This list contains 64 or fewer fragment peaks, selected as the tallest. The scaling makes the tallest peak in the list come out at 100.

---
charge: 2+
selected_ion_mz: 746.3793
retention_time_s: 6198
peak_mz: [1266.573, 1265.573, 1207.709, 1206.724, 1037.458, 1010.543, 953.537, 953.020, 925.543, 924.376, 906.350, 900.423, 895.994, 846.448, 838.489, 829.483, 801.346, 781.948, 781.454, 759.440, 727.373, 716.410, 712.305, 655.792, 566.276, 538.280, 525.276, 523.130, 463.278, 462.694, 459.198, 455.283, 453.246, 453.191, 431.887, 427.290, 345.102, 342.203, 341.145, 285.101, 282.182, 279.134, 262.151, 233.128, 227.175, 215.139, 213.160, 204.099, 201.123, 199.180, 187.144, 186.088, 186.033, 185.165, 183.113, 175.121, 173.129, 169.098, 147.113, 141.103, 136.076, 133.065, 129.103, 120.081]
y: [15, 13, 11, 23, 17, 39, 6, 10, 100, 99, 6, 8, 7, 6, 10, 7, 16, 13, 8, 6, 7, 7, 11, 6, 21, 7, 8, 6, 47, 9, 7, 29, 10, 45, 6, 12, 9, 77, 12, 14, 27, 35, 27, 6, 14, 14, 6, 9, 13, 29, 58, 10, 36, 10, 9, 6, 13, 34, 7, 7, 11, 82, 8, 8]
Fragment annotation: 147.113: y1; 924.376: y7; 462.694: y7^2; 1037.458: y8; 1265.573: y10; 227.175: b2; 342.203: b3; 455.283: b4; 129.103: y1-H2O; 199.180: a2; 427.290: a4; 120.081: imm F; 1266.573: y10 isotope
Rank 1: LLDLLPDC(+57.02)FEEK (confidence 99%)
Chemical formula: C67H106N14O22S | Theoretical neutral mass: 1490.7327 Da | Explained intensity: 27% | Organism: Saccharomyces cerevisiae

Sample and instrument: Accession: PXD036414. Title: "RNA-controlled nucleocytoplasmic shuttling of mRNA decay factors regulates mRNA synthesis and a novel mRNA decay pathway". The biological material was derived from Saccharomyces cerevisiae. Experimental condition: treatment: anti-FLAG pull-down (bait Xrn1-FLAG); extract: SDS-PAGE in-gel tryptic digest. Digestion of the proteins employed trypsin. Which instrument and fragmentation? Q Exactive and HCD.